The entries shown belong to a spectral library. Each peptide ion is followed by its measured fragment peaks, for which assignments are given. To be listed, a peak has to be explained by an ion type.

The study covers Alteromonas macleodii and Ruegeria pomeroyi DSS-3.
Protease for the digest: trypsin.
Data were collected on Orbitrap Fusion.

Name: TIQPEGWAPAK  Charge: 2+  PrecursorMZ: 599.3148
159.091 8 immonium W
187.144 100 a2
215.139 29 b2
218.150 7 y2
315.202 49 y3
343.197 8 b3
386.240 24 y4
483.244 19 y9-H2O(2+)
541.237 15 int(PEGWA)
629.338 10 y6
855.435 44 y8
966.471 14 y9-NH3
983.485 8 y9
Match probability: 99%

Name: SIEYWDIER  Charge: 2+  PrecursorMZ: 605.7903
158.092 2 y1-NH3
159.091 14 immonium W
173.128 100 a2
175.119 21 y1
201.123 33 b2
215.139 3 int(IE-CO)
243.132 5 int(IE)
265.118 7 int(EY-CO)
287.133 3 y2-NH3
293.111 3 int(EY)
302.114 4 int(WD)
304.161 5 y2
312.155 2 b3-H2O
330.166 12 b3
350.148 2 int(YW)
351.167 3 y5-NH3(2+)
417.245 23 y3
465.177 3 int(YWD)
532.273 18 y4
718.349 28 y5
881.413 31 y6
992.442 8 y7-H2O
1010.456 45 y7
Match probability: 99%

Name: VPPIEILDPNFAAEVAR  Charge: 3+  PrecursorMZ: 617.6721
169.134 27 a2
175.119 48 y1
197.128 22 b2
246.156 13 y2
345.224 28 y3
437.238 20 int(PPIE)
474.266 34 y4
545.304 100 y5
550.324 15 int(PPIEI)
649.389 26 b6
762.476 13 b7
877.503 36 b8
974.511 21 y9
1088.596 14 b10
Match probability: 99%

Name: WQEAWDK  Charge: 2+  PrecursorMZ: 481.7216
159.091 100 immonium W
262.140 27 y2
298.118 13 b2-NH3
302.113 6 int(WD)
315.144 5 b2
329.145 5 int(QEA)
448.218 14 y3
519.255 14 y4
648.297 16 y5
758.343 5 y6-H2O
759.329 37 y6-NH3
776.349 8 y6
Match probability: 99%

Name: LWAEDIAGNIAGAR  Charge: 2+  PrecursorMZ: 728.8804
159.091 27 immonium W
175.119 36 y1
201.123 12 int(DI-CO)
228.133 10 int(NI)
229.118 10 int(DI)
272.175 59 a2
300.170 65 b2
371.205 14 b3
374.214 11 y4
658.356 48 y7
842.483 45 y9
957.510 45 y10
1086.552 47 y11
1157.592 100 y12
Match probability: 99%